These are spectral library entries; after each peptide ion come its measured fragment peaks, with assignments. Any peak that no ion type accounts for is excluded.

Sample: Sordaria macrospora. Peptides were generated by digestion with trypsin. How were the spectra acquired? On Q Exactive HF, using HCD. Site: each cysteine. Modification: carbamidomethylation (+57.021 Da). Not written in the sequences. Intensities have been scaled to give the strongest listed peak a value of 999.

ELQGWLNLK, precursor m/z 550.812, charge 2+
84.045;708 "imm(E-H2O)"
84.082;132 "imm(K-NH3)"
86.097;999 "imm(L/I)"
101.072;662 "imm(Q)"
102.055;124 "a(1)+"
129.103;121 "y(1)-H2O+"
130.087;84 "y(1)-NH3+"
147.114;406 "y(1)+"
159.093;329 "imm(W)"
200.139;93 "int LN-CO"
215.139;925 "a(2)+"
225.123;306 "b(2)-H2O+"
228.135;346 "int LN"
244.109;222 "int GW"
260.198;268 "y(2)+"
353.182;387 "b(3)-H2O+"
357.216;227 "y(3)-NH3+"
374.240;504 "y(3)+"
410.205;118 "b(4)-H2O+"
471.238;69 "int GWLN"
487.326;475 "y(4)+"
673.405;75 "y(5)+"
730.425;532 "y(6)+"
841.456;104 "y(7)-NH3+"
858.482;77 "y(7)+"
Match confidence: secure, 99%